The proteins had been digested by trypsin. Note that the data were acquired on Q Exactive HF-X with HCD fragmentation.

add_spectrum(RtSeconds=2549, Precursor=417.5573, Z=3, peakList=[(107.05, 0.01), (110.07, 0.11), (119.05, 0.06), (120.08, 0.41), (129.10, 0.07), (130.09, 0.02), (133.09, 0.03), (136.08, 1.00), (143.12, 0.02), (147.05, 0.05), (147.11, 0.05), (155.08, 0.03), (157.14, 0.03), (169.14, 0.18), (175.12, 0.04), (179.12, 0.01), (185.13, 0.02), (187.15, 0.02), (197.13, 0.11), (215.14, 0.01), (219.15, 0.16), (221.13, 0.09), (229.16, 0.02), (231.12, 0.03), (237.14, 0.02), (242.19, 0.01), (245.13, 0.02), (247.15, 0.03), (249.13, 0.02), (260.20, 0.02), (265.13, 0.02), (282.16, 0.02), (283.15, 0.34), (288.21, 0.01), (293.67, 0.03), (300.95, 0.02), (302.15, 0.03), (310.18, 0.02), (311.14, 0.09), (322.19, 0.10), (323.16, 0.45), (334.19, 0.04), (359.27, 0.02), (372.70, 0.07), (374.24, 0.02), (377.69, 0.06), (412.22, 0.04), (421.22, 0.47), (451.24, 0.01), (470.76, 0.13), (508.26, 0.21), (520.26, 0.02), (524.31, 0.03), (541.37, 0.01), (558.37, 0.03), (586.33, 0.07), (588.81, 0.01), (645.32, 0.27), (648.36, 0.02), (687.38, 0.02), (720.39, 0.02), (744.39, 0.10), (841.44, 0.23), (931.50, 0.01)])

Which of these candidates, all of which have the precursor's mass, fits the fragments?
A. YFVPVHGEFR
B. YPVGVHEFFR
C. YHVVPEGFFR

It is A, YFVPVHGEFR. Looking at matched b and y ions, we get 12 for A, 2 for B and 2 for C.

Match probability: 90%
Ions assigned: imm(H) 110.07, imm(F) 120.08, imm(Y) 136.08, internal VP-CO 169.14, y1 175.12, internal VP 197.13, internal FV-CO 219.15, internal VH 237.14, internal FV 247.15, a2 283.15, b2 311.14, y2 322.19, y5++ 323.16, internal PVH 334.19, y6++ 372.70, y7-H2O++ 412.22, y7++ 421.22, y3 451.24, y8++ 470.76, y4 508.26, internal PVHGE 520.26, y5 645.32, y6 744.39, y7 841.44